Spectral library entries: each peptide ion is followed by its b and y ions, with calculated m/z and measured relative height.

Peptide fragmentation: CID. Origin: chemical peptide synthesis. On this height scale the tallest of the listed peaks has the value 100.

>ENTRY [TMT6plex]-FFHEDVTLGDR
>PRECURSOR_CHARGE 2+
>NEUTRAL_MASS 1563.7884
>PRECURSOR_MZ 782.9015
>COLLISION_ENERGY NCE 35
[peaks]
(330.687, 2) = y(6)(2+);
(347.167, 3) = y(3);
(377.239, 23) = b(1);
(453.221, 14) = b(5)(2+);
(460.251, 4) = y(4);
(502.756, 5) = b(6)(2+);
(521.252, 2) = y(9)(2+);
(524.307, 21) = b(2);
(553.279, 5) = b(7)(2+);
(561.299, 7) = y(5);
(594.786, 3) = y(10)(2+);
(609.821, 2) = b(8)(2+);
(638.332, 3) = b(9)(2+);
(660.367, 100) = y(6);
(661.366, 41) = b(3);
(695.846, 10) = b(10)(2+);
(775.394, 17) = y(7);
(790.409, 10) = b(4);
(904.437, 22) = y(8);
(905.435, 97) = b(5);
(1004.504, 10) = b(6);
(1041.496, 31) = y(9);
(1105.552, 3) = b(7);
(1188.564, 30) = y(10);
(1218.636, 5) = b(8);
(1275.657, 2) = b(9);
(1390.684, 34) = b(10)

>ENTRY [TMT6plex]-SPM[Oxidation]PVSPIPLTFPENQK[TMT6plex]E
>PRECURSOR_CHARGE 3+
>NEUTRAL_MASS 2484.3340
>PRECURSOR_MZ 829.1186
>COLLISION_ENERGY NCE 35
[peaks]
(317.202, 3) = b(1);
(374.214, 2) = y(4)(2+);
(414.255, 6) = b(2);
(487.261, 52) = y(6)(2+);
(505.318, 9) = y(2);
(560.795, 9) = y(7)(2+);
(561.290, 15) = b(3);
(611.319, 15) = y(8)(2+);
(633.377, 15) = y(3);
(658.343, 3) = b(4);
(716.388, 58) = y(10)(2+);
(747.420, 11) = y(4);
(757.412, 26) = b(5);
(772.930, 14) = y(11)(2+);
(821.456, 8) = y(12)(2+);
(844.444, 18) = b(6);
(864.972, 11) = y(13)(2+);
(876.462, 3) = y(5);
(963.033, 2) = y(15)(2+);
(973.515, 100) = y(6);
(1036.550, 2) = y(16)(2+);
(1054.580, 56) = b(8);
(1085.077, 3) = y(17)(2+);
(1120.584, 12) = y(7);
(1169.648, 2) = b(17)(2+);
(1221.631, 6) = y(8);
(1264.717, 6) = b(10);
(1365.765, 3) = b(11);
(1431.768, 9) = y(10);
(1512.833, 9) = b(12)

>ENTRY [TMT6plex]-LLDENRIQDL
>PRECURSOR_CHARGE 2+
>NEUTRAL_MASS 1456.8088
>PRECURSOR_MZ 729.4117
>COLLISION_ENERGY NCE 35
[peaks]
(343.254, 10) = b(1);
(456.338, 7) = b(2);
(485.780, 9) = b(6)(2+);
(501.746, 1) = y(8)(2+);
(542.322, 3) = b(7)(2+);
(558.288, 1) = y(9)(2+);
(571.365, 46) = b(3);
(606.351, 19) = b(8)(2+);
(644.373, 3) = y(5);
(663.864, 100) = b(9)(2+);
(700.408, 20) = b(4);
(758.416, 15) = y(6);
(814.451, 3) = b(5);
(887.458, 31) = y(7);
(970.552, 1) = b(6);
(1002.485, 7) = y(8);
(1083.636, 1) = b(7);
(1115.569, 11) = y(9);
(1211.695, 1) = b(8)

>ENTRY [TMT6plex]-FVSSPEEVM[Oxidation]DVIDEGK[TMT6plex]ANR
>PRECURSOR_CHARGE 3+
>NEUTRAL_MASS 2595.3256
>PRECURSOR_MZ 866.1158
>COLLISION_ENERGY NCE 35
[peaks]
(387.743, 40) = y(5)(2+);
(452.264, 100) = y(6)(2+);
(615.854, 60) = y(9)(2+);
(650.371, 40) = b(4);
(1005.509, 40) = b(7);
(1018.548, 20) = y(7);
(1061.020, 20) = y(17)(2+);
(1110.554, 20) = y(18)(2+);
(1211.614, 20) = b(18)(2+)

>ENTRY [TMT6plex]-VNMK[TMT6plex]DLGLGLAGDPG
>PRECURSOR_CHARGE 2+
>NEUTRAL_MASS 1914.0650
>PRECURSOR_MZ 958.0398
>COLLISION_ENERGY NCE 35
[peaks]
(608.860, 2) = b(7)(2+);
(665.402, 3) = b(8)(2+);
(693.913, 7) = b(9)(2+);
(736.903, 3) = y(13)(2+);
(750.455, 12) = b(10)(2+);
(785.973, 13) = b(11)(2+);
(814.484, 6) = b(12)(2+);
(869.473, 4) = y(10);
(871.997, 100) = b(13)(2+);
(920.524, 2) = b(14)(2+);
(931.580, 2) = b(4);
(1046.607, 7) = b(5);
(1159.691, 2) = b(6);
(1216.712, 1) = b(7);
(1329.797, 2) = b(8)

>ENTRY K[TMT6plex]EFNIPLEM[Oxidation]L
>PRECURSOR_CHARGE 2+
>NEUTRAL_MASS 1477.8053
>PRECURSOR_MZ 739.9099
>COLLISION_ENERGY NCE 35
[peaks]
(279.137, 4) = y(2);
(408.180, 2) = y(3);
(487.308, 8) = b(2);
(600.845, 6) = b(8)(2+);
(618.317, 93) = y(5);
(634.376, 2) = b(3);
(674.363, 29) = b(9)(2+);
(748.419, 4) = b(4);
(845.444, 2) = y(7);
(861.503, 100) = b(5);
(992.512, 2) = y(8);
(1071.640, 6) = b(7);
(1200.683, 9) = b(8)

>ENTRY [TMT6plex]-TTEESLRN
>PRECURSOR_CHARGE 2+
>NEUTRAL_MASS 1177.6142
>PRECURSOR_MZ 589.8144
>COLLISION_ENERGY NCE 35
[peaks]
(331.218, 7) = b(1);
(432.266, 5) = b(2);
(489.278, 73) = y(4);
(523.788, 100) = b(7)(2+);
(561.308, 36) = b(3);
(618.321, 18) = y(5);
(690.351, 43) = b(4);
(747.363, 5) = y(6);
(777.383, 23) = b(5);
(848.411, 16) = y(7);
(890.467, 45) = b(6);
(1046.568, 2) = b(7)

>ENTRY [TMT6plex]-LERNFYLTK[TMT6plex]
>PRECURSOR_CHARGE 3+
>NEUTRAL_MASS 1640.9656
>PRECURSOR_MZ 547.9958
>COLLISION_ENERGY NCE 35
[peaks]
(314.703, 14) = b(3)(2+);
(343.254, 6) = b(1);
(371.724, 8) = b(4)(2+);
(376.276, 19) = y(1);
(377.239, 4) = y(4)(2+);
(445.258, 8) = b(5)(2+);
(472.297, 10) = b(2);
(477.323, 39) = y(2);
(526.790, 20) = b(6)(2+);
(583.332, 12) = b(7)(2+);
(585.845, 10) = y(7)(2+);
(590.407, 32) = y(3);
(628.398, 1) = b(3);
(633.856, 6) = b(8)(2+);
(650.367, 7) = y(8)(2+);
(742.441, 100) = b(4);
(753.471, 12) = y(4);
(900.539, 6) = y(5);
(1014.582, 4) = y(6);
(1052.573, 1) = b(6);
(1165.657, 1) = b(7)

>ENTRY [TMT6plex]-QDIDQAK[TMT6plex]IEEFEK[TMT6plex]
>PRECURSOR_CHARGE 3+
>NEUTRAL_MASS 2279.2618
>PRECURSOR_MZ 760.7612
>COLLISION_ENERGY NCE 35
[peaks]
(358.229, 10) = b(1);
(376.276, 24) = y(1);
(473.256, 39) = b(2);
(505.318, 8) = y(2);
(586.340, 9) = b(3);
(629.364, 25) = b(7)(2+);
(652.387, 24) = y(3);
(685.906, 34) = b(8)(2+);
(690.911, 11) = y(7)(2+);
(701.367, 88) = b(4);
(726.429, 13) = y(8)(2+);
(750.427, 33) = b(9)(2+);
(781.429, 54) = y(4);
(790.458, 100) = y(9)(2+);
(814.948, 43) = b(10)(2+);
(829.425, 6) = b(5);
(847.972, 18) = y(10)(2+);
(888.483, 16) = b(11)(2+);
(900.462, 6) = b(6);
(904.514, 67) = y(11)(2+);
(910.472, 23) = y(5);
(953.004, 42) = b(12)(2+);
(962.027, 43) = y(12)(2+);
(1023.556, 15) = y(6);
(1257.720, 1) = b(7);
(1370.804, 1) = b(8);
(1380.814, 1) = y(7)

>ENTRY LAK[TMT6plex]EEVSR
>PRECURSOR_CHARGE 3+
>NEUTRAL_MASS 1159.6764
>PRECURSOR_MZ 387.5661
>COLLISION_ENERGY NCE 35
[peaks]
(175.119, 21) = y(1);
(185.128, 16) = b(2);
(245.635, 21) = y(4)(2+);
(262.151, 11) = y(2);
(271.697, 26) = b(3)(2+);
(310.156, 68) = y(5)(2+);
(336.218, 16) = b(4)(2+);
(361.219, 63) = y(3);
(400.739, 16) = b(5)(2+);
(450.274, 11) = b(6)(2+);
(488.785, 84) = y(6)(2+);
(490.262, 26) = y(4);
(493.790, 11) = b(7)(2+);
(524.303, 95) = y(7)(2+);
(542.386, 100) = b(3);
(619.305, 16) = y(5);
(671.429, 11) = b(4)